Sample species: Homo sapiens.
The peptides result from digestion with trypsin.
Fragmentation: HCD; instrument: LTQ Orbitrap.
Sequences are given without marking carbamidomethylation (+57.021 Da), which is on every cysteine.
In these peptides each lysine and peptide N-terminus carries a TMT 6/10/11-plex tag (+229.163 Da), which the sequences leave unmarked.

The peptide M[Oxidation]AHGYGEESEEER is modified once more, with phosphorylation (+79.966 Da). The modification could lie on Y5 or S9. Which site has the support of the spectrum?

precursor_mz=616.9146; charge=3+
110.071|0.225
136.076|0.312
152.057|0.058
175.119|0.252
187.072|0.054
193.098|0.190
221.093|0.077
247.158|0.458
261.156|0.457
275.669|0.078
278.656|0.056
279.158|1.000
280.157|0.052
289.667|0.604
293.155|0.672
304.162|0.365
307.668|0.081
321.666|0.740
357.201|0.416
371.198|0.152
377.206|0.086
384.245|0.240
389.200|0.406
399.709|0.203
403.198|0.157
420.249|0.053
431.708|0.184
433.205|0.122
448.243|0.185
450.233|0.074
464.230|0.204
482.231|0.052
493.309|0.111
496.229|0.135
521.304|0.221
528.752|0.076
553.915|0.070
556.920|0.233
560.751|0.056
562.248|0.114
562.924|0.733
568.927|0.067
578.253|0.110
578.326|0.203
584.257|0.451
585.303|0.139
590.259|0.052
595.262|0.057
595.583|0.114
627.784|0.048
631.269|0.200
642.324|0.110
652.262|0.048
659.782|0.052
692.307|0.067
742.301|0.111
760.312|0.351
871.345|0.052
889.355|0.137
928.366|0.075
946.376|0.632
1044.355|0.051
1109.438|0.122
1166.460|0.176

S9 carries the modification: M[Oxidation]AHGYGEES[Phospho]EEER. When tested against b5(2+) at 403.198, b6(2+) at 431.708 and b7(2+) at 496.229, the placement at S9 holds and the placement at Y5 does not.

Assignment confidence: very strong
Identified fragments:
immonium H 110.071
immonium Y 136.076
y1 175.119
internal GE 187.072
internal GY-CO 193.098
internal GY 221.093
b3(2+) 293.155
y2 304.162
b4(2+) 321.666
b1 377.206
b2-CH4SO 384.245
b5(2+) 403.198
a2 420.249
b6(2+) 431.708
y3 433.205
b2 448.243
b7(2+) 496.229
b3-CH4SO 521.304
b8(2+) 560.751
y4 562.248
b4-CH4SO 578.326
p-H3PO4(3+) 584.257
b3 585.303
b9-H3PO4(2+) 595.262
p-CH4SO(3+) 595.583
y5-H3PO4 631.269
b4 642.324
y11-H3PO4(2+) 652.262
b10-H3PO4(2+) 659.782
y6-H3PO4 760.312
y7-H3PO4 889.355
y8-H3PO4 946.376
y8 1044.355
y9-H3PO4 1109.438
y10-H3PO4 1166.460